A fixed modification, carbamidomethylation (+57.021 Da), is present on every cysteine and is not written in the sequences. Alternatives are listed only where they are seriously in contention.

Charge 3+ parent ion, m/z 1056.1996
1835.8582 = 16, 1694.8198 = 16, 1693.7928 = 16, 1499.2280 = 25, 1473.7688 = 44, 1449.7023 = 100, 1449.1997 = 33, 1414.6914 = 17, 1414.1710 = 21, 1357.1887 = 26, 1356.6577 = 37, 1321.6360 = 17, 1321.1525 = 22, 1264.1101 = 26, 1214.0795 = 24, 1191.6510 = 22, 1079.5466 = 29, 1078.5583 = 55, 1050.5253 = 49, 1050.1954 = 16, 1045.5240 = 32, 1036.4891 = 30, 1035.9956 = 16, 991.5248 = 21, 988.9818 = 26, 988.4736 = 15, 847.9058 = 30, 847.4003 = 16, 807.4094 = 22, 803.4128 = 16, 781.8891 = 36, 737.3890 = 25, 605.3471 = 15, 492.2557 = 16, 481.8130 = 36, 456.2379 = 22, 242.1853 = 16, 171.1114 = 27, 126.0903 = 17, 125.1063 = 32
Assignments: 605.3471 = y5 | 807.4094 = y7 +SD | 991.5248 = y9 +AL | 1078.5583 = y10 +S | 1473.7688 = y14 | 737.3890 = y14^2 | 1035.9956 = y19^2 | 1264.1101 = y24^2 | 1449.1997 = y28^2 | 171.1114 = b1 +[+42.0106]-K | 456.2379 = b4 +VAD | 781.8891 = b15^2 | 1693.7928 = b16 +M | 847.4003 = b16^2 | 988.4736 = b19^2 +PNA | 242.1853 = a2 | 1050.1954 = precursor-H2O^3 | 1050.5253 = precursor-NH3^3 | 847.9058 = b16^2 isotope | 988.9818 = b19^2 isotope | 1036.4891 = y19^2 isotope | 1449.7023 = y28^2 isotope
Top candidate: [+42.0106]-KVADALTNAVAHVDDMPNALSALSDLHAHK 90%
Modifications: acetylation on the N-terminus
Chemical formula: C136H220N40O45S
Calculated mass: 3165.5877 Da
From protein: Hemoglobin subunit alpha (HBA1, P69905)
Species: Homo sapiens
Measured neutral mass: 3165.577 Da

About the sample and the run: Organism(s): Homo sapiens. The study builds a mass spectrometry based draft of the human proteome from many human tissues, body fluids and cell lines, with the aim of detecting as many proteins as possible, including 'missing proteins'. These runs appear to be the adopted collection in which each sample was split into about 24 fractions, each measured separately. The proteins had been digested by trypsin. How were the ions fragmented? By HCD.